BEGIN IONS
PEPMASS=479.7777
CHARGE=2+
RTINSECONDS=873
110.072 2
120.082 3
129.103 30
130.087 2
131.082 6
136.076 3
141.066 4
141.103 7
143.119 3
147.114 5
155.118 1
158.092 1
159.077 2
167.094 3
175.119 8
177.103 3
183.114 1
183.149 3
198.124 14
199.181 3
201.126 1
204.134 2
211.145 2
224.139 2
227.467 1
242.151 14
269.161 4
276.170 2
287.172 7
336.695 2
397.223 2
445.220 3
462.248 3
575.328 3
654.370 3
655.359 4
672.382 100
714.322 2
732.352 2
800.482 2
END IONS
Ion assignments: [(175.119, "y1"), (276.170, "y2"), (462.248, "y3"), (575.328, "y4"), (672.382, "y5"), (336.695, "y5²⁺"), (800.482, "y6"), (159.077, "b1"), (287.172, "b2"), (158.092, "y1-NH3"), (445.220, "y3-NH3"), (654.370, "y5-H2O"), (655.359, "y5-NH3"), (269.161, "b2-H2O"), (131.082, "a1"), (183.149, "int PI-CO"), (211.145, "int PI"), (397.223, "int PIW")]
Top candidate: (+57.02)-TKPIWTR
Confidence: very likely, 85%
Mods: carbamidomethylation on the N-terminus
Formula: C44H71N13O11
Intensity explained: 59%
Backbone bonds with an ion: 6 of 6
Precursor neutral mass: 957.541 Da
Order taken from the database: none

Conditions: The biological material was derived from Homo sapiens. The study asks how loss of the VHL E3 ligase drives clear cell renal cell carcinoma, and proposes that VHL binds the m6A demethylase FTO and acts as an adaptor for CK2 phosphorylation of FTO. Two proteomics runs are deposited, likely from interaction or phosphorylation analysis of cultured cells. The proteins had been digested by trypsin. The peptide ions were fragmented by HCD; the mass spectrometer was Q Exactive HF.